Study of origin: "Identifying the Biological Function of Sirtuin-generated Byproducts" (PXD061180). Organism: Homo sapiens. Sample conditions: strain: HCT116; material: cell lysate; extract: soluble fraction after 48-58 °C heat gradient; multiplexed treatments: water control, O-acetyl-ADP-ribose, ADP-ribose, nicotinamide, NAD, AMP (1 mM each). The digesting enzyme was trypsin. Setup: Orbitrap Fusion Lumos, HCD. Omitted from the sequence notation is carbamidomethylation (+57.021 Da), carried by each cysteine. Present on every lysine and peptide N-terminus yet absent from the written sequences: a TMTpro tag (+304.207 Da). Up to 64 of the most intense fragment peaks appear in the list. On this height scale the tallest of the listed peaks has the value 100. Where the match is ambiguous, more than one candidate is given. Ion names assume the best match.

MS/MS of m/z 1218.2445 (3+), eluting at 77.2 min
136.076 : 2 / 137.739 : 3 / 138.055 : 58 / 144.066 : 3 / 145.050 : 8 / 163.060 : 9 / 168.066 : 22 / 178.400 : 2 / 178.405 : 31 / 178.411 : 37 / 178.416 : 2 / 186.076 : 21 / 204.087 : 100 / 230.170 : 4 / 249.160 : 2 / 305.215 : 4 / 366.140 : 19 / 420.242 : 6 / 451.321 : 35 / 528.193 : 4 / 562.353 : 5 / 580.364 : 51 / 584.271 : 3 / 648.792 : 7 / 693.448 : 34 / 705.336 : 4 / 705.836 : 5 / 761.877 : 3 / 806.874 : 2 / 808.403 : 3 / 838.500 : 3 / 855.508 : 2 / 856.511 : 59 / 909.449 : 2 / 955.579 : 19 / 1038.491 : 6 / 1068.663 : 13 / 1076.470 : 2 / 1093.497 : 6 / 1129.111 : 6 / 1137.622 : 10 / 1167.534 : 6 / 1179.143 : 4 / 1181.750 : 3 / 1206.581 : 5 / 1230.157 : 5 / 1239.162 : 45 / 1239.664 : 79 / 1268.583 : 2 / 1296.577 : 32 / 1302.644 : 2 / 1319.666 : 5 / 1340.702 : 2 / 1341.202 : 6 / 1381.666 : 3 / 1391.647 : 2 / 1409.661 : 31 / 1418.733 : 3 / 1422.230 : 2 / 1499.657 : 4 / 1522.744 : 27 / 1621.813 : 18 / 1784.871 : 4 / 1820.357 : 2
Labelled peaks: 451.321 [y1], 580.364 [y2], 693.448 [y3], 856.511 [y4], 955.579 [y5], 1068.663 [y6], 1181.750 [y7], 420.242 [b1], 1093.497 [b7], 1206.581 [b8], 1319.666 [b9], 1418.733 [b10], 562.353 [y2-H2O], 838.500 [y4-H2O], 1076.470 [b7-NH3], 1302.644 [b9-NH3], 138.055 [HexNAc fragment], 144.066 [HexNAc fragment], 168.066 [HexNAc-2H2O], 186.076 [HexNAc-H2O], 204.087 [HexNAc], 366.140 [HexHexNAc], 528.193 [Hex2HexNAc], 1137.622 [Y0++], 1239.162 [Y1++], 1340.702 [Y2++], 136.076 [Y immonium], 305.215 [cleaved tag], 1239.664 [Y1++ M+1], 1341.202 [Y2++ M+1]
Call: DN(HexNAc2Hex6)ATEEEILVYLEK
Match probability: 0.90
Modified residues: an N-glycan of composition HexNAc2Hex6 on N2
Monoisotopic mass: 3651.7045 Da
From protein: Prosaposin (PSAP, P07602)
Residues: 79-92
Residues the ladder does not order: N2-E7